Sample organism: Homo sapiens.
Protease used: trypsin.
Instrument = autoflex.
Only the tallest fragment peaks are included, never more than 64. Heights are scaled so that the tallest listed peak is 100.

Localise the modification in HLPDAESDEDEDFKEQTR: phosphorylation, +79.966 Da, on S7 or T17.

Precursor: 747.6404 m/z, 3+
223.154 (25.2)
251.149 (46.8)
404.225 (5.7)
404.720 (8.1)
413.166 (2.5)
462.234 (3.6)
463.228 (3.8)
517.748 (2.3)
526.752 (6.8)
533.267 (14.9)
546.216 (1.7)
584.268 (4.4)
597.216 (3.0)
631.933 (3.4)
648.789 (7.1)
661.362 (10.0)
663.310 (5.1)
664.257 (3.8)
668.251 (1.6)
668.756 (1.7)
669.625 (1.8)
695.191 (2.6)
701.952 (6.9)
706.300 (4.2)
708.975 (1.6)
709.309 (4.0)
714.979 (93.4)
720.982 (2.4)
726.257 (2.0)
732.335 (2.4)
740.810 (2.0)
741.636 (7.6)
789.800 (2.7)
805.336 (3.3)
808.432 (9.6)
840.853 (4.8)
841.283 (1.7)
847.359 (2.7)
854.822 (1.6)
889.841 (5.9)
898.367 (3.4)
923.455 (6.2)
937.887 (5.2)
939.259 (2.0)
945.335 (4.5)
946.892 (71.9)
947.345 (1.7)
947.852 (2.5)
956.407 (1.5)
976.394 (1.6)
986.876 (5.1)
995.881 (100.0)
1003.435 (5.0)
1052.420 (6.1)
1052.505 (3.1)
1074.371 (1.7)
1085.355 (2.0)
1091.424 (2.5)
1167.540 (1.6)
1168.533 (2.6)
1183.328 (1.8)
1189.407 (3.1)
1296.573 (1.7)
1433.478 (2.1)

Fits S7, not T17: y4 at 533.267, y5 at 661.362 and y6 at 808.432. Position of the modification: S7. Written out: HLPDAES[Phospho]DEDEDFKEQTR.

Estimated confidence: confident, 99%
Labelled peaks: 223.154 is a2, 251.149 is b2, 404.225 is y3, 404.720 is y6++, 413.166 is int. PDAE, 462.234 is y7++, 463.228 is b4, 517.748 is y8-H2O++, 526.752 is y8++, 533.267 is y4, 546.216 is b10-H3PO4++, 584.268 is y9++, 648.789 is y10++, 661.362 is y5, 663.310 is b6, 664.257 is y16+++, 668.251 is b12-H3PO4++, 668.756 is b12-H3PO4++ 13C, 695.191 is int. PDAES[Phospho]D, 701.952 is y17+++, 706.300 is y11++, 714.979 is precursor-H3PO4+++, 732.335 is b7-H3PO4, 740.810 is y12-H3PO4++, 741.636 is precursor-H2O+++, 789.800 is y12++, 805.336 is y13-H3PO4++, 808.432 is y6, 840.853 is y14-H3PO4++, 847.359 is b8-H3PO4, 854.822 is b14++, 889.841 is y14++, 898.367 is y15-H3PO4++, 923.455 is y7, 945.335 is b8, 946.892 is y16-H3PO4++, 947.345 is y15++, 947.852 is y15++ 13C, 976.394 is b9-H3PO4, 986.876 is y16-H2O++, 995.881 is y16++, 1003.435 is y17-H3PO4++, 1052.420 is y17++, 1052.505 is y8, 1074.371 is b9, 1091.424 is b10-H3PO4, 1167.540 is y9, 1189.407 is b10, 1296.573 is y10, 1433.478 is b12